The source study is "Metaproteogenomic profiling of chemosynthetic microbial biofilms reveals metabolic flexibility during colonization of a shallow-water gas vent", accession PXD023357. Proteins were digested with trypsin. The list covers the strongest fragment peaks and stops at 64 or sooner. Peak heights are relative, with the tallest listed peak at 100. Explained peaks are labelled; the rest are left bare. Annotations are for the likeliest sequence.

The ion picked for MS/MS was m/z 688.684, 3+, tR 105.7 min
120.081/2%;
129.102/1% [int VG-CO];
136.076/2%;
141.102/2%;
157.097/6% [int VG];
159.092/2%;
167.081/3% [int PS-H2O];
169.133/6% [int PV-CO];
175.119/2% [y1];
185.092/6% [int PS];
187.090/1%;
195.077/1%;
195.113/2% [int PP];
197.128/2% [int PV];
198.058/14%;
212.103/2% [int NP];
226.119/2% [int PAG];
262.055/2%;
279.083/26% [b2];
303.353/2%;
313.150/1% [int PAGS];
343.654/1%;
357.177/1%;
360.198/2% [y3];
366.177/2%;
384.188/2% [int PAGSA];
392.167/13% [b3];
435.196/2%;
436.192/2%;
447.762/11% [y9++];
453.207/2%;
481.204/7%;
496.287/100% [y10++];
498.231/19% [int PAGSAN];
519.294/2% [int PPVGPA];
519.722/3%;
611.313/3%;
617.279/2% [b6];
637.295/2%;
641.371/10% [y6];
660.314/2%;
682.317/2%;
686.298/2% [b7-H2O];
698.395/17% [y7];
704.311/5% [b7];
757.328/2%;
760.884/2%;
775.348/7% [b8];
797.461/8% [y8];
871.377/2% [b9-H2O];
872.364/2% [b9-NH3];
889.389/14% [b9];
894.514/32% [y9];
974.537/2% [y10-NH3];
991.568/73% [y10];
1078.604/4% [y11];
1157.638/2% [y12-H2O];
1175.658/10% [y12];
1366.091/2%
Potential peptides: {"M[Oxidation]MIPAGSANPSPPVGPALGQR": 0.55, "MM[Oxidation]IPAGSANPSPPVGPALGQR": 0.45}